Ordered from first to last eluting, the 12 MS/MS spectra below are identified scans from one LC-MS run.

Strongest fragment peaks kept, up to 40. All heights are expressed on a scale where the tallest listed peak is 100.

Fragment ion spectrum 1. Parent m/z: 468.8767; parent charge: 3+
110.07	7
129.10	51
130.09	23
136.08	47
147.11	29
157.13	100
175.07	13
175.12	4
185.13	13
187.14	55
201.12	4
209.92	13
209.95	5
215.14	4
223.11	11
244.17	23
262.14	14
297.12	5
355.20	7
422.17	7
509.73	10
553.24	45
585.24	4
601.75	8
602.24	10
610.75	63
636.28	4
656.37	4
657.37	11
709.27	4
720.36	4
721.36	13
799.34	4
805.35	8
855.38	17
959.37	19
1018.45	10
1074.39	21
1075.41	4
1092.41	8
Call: ALDSYNRYC[Carbamidomethyl]DK
Probability: 99%
Next best: none found
Peak identities:
- 157.13: a2
- 610.75: y9(2+)
- 129.10: y1-18
- 136.08: imm(Y)
- 553.24: y8(2+)
- 147.11: y1
- 130.09: y1-17
- 855.38: y6
- 262.14: y2
- 185.13: b2
- 1018.45: y7
- 602.24: y9-17(2+)
- 509.73: y7(2+)
- 601.75: y9-18(2+)
- 422.17: y3
- 585.24: y4

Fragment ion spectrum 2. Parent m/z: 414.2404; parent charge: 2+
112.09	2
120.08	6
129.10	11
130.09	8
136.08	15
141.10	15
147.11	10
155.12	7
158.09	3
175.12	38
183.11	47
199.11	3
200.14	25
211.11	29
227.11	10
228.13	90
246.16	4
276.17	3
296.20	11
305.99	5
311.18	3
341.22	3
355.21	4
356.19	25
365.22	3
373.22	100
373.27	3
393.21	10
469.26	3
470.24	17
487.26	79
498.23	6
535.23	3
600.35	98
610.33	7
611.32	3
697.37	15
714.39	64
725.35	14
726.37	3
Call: LNINPTR
Probability: 99%
Next best: none found
Peak identities:
- 373.22: y3
- 600.35: y5
- 228.13: b2
- 487.26: y4
- 714.39: y6
- 175.12: y1
- 211.11: b2-17
- 356.19: y3-17
- 200.14: a2
- 470.24: y4-17
- 697.37: y6-17
- 355.21: y3-18
- 158.09: y1-17
- 276.17: y2
- 341.22: b3
- 199.11: internal PT
- 112.09: imm(R-17)

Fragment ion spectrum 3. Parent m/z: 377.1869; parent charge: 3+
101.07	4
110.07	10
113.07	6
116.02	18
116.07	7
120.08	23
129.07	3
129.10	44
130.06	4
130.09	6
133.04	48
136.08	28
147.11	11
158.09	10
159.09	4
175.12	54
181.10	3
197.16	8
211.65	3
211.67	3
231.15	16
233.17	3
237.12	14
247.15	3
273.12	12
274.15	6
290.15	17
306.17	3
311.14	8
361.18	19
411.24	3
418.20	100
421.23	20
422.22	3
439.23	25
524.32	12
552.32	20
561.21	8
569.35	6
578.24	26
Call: KYFLC[Carbamidomethyl]GADR
Probability: 99%
Next best: none found
Peak identities:
- 418.20: y4
- 175.12: y1
- 133.04: imm(C(cam))
- 136.08: imm(Y)
- 578.24: y5
- 439.23: b3
- 120.08: imm(F)
- 552.32: b4
- 421.23: b3-18
- 361.18: y3
- 290.15: y2
- 273.12: y2-17
- 524.32: a4
- 158.09: y1-17
- 311.14: internal YF
- 561.21: y5-17
- 274.15: b2-18
- 101.07: internal GA-28
- 181.10: y3(2+)
- 411.24: a3
- 129.07: internal GA

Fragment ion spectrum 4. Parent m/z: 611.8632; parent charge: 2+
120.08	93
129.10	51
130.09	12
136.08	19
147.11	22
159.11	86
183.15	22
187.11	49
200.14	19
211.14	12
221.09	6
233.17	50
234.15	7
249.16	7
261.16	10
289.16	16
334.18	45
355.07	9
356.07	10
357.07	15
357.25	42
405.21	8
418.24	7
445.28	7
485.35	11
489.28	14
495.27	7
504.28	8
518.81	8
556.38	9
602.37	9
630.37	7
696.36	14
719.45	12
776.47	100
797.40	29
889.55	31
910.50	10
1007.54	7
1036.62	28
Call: SVFIGYAKPIK
Probability: 99%
Next best: none found
Peak identities:
- 776.47: y7
- 120.08: imm(F)
- 159.11: a2
- 129.10: y1-18
- 233.17: internal FI-28
- 187.11: b2
- 334.18: b3
- 357.25: y3
- 889.55: y8
- 1036.62: y9
- 147.11: y1
- 183.15: internal PI-28
- 136.08: imm(Y)
- 200.14: internal AK
- 130.09: y1-17
- 719.45: y6
- 211.14: internal PI
- 485.35: y4
- 261.16: internal FI
- 556.38: y5
- 518.81: y9(2+)
- 405.21: internal IGYA
- 445.28: y8(2+)
- 221.09: internal GY

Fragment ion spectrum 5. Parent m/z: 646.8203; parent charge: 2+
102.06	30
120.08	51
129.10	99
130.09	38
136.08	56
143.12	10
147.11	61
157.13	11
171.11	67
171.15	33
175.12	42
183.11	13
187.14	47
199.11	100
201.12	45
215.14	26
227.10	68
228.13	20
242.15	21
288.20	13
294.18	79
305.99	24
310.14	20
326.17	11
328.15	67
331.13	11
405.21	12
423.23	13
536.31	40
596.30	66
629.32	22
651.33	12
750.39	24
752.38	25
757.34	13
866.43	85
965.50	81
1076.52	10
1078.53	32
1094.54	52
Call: TPEVNTDIEFK
Probability: 99%
Next best: none found
Peak identities:
- 199.11: b2
- 129.10: y1-18
- 866.43: y7
- 965.50: y8
- 294.18: y2
- 227.10: internal PE
- 328.15: b3
- 171.11: a2
- 596.30: y10(2+)
- 147.11: y1
- 1094.54: y9
- 120.08: imm(F)
- 536.31: y4
- 130.09: y1-17
- 102.06: imm(E)
- 752.38: y6
- 310.14: b3-18
- 423.23: y3
- 757.34: b7
- 405.21: y3-18
- 651.33: y5
- 326.17: y5(2+)
- 331.13: internal NTD
- 1076.52: y9-18

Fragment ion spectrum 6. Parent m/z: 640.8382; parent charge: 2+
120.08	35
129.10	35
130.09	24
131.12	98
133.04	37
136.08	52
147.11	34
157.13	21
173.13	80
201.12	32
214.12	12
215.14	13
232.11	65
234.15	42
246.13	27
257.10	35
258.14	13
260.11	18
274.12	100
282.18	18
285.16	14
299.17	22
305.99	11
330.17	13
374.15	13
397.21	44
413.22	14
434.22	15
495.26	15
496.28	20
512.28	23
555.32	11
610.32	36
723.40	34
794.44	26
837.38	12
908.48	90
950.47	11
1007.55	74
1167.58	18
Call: IC[Carbamidomethyl]VNALNVYSK
Probability: 99%
Next best: none found
Peak identities:
- 274.12: b2
- 908.48: y8
- 1007.55: y9
- 232.11: internal C[Carbamidomethyl]V-28
- 136.08: imm(Y)
- 397.21: y3
- 234.15: y2
- 133.04: imm(C(cam))
- 610.32: y5
- 129.10: y1-18
- 147.11: y1
- 723.40: y6
- 246.13: a2
- 794.44: y7
- 130.09: y1-17
- 299.17: internal NAL
- 496.28: y4
- 1167.58: y10
- 260.11: internal C[Carbamidomethyl]V
- 285.16: internal VNA
- 413.22: internal NALN
- 374.15: internal C[Carbamidomethyl]VN
- 214.12: internal VN

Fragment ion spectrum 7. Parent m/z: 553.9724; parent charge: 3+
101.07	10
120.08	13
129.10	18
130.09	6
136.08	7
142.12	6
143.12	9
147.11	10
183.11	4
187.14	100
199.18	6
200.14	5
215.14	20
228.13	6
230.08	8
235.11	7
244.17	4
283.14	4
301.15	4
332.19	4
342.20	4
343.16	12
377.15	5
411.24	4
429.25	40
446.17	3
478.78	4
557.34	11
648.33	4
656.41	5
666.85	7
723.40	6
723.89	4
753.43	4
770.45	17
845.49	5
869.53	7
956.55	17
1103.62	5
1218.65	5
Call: TIINDFSVNVKPGQK
Probability: 99%
Next best: none found
Peak identities:
- 187.14: a2
- 429.25: y4
- 215.14: b2
- 129.10: y1-18
- 956.55: y9
- 770.45: y7
- 120.08: imm(F)
- 343.16: internal IND
- 557.34: y5
- 101.07: imm(Q)
- 147.11: y1
- 230.08: internal ND
- 666.85: y12(2+)
- 869.53: y8
- 235.11: internal FS
- 228.13: internal IN
- 130.09: y1-17
- 723.40: y13(2+)
- 377.15: internal NDF
- 1103.62: y10
- 1218.65: y11
- 200.14: internal IN-28
- 656.41: y6
- 283.14: internal PGQ
- 301.15: internal SVN
- 753.43: y7-17
- 332.19: y3
- 478.78: y9(2+)
- 411.24: y4-18

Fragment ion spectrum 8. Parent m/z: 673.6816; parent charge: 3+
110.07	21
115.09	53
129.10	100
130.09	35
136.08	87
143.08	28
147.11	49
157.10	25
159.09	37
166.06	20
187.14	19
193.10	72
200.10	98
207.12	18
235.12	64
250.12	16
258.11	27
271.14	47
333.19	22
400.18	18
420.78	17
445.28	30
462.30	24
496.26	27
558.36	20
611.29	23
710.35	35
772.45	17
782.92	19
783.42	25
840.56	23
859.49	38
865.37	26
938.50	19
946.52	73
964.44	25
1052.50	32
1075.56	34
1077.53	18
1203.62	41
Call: GYPHSIALKDNIVDYWK
Probability: 90%
Next best: none found
Peak identities:
- 129.10: y1-18
- 136.08: imm(Y)
- 193.10: a2
- 147.11: y1
- 159.09: imm(W)
- 710.35: y5
- 130.09: y1-17
- 1052.50: y8
- 496.26: y3
- 783.42: y13(2+) 13C
- 611.29: y4
- 333.19: y2
- 110.07: imm(H)
- 782.92: y13(2+)

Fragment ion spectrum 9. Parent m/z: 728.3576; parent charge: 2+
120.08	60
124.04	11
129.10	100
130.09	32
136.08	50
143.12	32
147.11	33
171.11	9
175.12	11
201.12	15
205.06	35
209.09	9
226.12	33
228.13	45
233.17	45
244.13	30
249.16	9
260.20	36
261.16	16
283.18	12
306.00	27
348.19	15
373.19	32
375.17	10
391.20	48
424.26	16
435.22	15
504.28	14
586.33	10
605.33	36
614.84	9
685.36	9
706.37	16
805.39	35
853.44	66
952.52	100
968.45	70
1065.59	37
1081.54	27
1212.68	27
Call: GLGM[Oxidation]IYSDDLDLK
Probability: 99%
Next best: none found
Peak identities:
- 129.10: y1-18
- 968.45: y8
- 136.08: imm(Y)
- 228.13: b3
- 260.20: y2
- 805.39: y7
- 147.11: y1
- 143.12: a2
- 130.09: y1-17
- 1081.54: y9
- 424.26: b5-64
- 375.17: b4
- 171.11: b2

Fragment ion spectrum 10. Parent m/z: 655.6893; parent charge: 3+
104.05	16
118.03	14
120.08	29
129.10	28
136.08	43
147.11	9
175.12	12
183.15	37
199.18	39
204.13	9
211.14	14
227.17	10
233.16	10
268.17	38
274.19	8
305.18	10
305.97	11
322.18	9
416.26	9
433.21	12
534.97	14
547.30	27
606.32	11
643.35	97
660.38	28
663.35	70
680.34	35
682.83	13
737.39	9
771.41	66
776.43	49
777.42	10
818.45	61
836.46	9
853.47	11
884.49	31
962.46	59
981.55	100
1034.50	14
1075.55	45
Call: LIEANAAAVMPLGAPIGSNR
Probability: 90%
Next best: none found
Peak identities:
- 981.55: y10
- 643.35: y6
- 771.41: y8
- 199.18: a2
- 268.17: internal PLG
- 884.49: y9
- 104.05: imm(M)
- 175.12: y1
- 433.21: y4
- 606.32: y12(2+)
- 853.47: b9
- 227.17: b2
- 322.18: y6(2+)
- 836.46: b9-17
- 737.39: b8-17

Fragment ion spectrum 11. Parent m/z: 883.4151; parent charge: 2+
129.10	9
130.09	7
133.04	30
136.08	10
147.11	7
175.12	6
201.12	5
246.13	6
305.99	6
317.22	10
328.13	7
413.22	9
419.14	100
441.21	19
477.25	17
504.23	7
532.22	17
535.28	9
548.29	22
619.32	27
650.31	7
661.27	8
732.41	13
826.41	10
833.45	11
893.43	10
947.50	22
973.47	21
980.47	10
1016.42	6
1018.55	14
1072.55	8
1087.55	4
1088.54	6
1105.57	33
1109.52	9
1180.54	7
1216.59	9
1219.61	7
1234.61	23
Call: [Gln->pyro-Glu]-QFC[Carbamidomethyl]IESANTLAAC[Carbamidomethyl]GIK
Probability: 99%
Next best: none found
Peak identities:
- 419.14: b3
- 1105.57: y11
- 133.04: imm(C(cam))
- 619.32: y6
- 1234.61: y12
- 548.29: y5
- 947.50: y9
- 477.25: y4
- 532.22: b4
- 732.41: y7
- 833.45: y8
- 317.22: y3
- 129.10: y1-18
- 661.27: b5
- 147.11: y1
- 504.23: a4
- 130.09: y1-17
- 1016.42: b9-18
- 1088.54: y11-17
- 1087.55: y11-18

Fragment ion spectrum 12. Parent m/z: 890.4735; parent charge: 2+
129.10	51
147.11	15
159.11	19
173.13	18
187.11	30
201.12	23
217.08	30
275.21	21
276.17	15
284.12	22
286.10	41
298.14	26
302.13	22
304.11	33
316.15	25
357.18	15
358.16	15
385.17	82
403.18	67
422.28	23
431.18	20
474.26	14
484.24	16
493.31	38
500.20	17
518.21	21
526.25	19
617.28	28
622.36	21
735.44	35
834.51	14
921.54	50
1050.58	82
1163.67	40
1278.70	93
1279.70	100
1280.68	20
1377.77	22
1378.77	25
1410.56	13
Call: VSDTVDIESVLEAFKK
Probability: 99%
Next best: none found
Peak identities:
- 1279.70: y11 13C
- 1278.70: y11
- 385.17: b4-18
- 1050.58: y9
- 403.18: b4
- 129.10: y1-18
- 921.54: y8
- 286.10: internal SDT-18
- 1163.67: y10
- 493.31: y4
- 735.44: y6
- 304.11: internal SDT
- 187.11: b2
- 217.08: internal DT
- 617.28: b6
- 298.14: internal DTV-18
- 316.15: internal DTV
- 1378.77: y12 13C
- 201.12: internal TV
- 422.28: y3
- 302.13: b3
- 284.12: b3-18
- 1377.77: y12
- 275.21: y2
- 622.36: y5
- 431.18: internal DTVD
- 159.11: a2
- 173.13: internal TV-28
- 484.24: b5-18
- 276.17: internal FK
- 147.11: y1
- 358.16: internal DIE
- 834.51: y7

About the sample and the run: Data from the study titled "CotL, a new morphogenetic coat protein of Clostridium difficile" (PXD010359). Biological source: Clostridioides difficile 630. Conditions of this sample: strain: 630; material: spores; extract: total spore proteins, urea 8 M. The proteins were cleaved with trypsin. Instrument: Q Exactive HF; fragmentation: HCD.